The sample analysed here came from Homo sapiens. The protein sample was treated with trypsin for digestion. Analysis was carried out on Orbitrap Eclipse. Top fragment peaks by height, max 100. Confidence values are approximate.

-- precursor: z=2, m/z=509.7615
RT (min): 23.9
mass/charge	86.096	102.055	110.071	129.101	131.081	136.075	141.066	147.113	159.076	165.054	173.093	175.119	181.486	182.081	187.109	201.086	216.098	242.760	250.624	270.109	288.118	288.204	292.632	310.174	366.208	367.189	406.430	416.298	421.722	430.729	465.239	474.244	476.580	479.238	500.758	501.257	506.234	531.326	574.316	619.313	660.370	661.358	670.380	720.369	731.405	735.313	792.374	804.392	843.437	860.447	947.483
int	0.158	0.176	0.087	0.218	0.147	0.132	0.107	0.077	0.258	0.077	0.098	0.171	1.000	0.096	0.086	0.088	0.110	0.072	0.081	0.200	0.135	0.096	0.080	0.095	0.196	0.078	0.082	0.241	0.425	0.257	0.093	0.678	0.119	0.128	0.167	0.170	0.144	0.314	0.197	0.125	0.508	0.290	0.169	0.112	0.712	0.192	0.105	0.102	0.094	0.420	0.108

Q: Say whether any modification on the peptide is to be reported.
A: No, there is none to report.

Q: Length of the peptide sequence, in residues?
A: It contains 9 residues.

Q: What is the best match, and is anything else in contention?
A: ASEAEDKIR - almost certain, 99%

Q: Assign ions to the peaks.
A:
  175.119 y1
  288.204 y2
  416.298 y3
  531.326 y4
  660.370 y5
  731.405 y6
  366.208 y6^2
  860.447 y7
  430.729 y7^2
  947.483 y8
  474.244 y8^2
  159.076 b2
  288.118 b3
  421.722 y7-H2O^2
  465.239 y8-H2O^2
  141.066 b2-H2O
  270.109 b3-H2O
  131.081 a2
  500.758 parent-H2O^2
  501.257 parent-NH3^2
  173.093 int. EA-CO
  201.086 int. EA
  86.096 Imm-L/I
  102.055 Imm-E

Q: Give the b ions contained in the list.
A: b2 and b3.

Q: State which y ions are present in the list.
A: y1, y2, y3, y4, y5, y6, y7 and y8.

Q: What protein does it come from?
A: Leucine--tRNA ligase, cytoplasmic (LARS1, Q9P2J5), residues 1041 to 1049.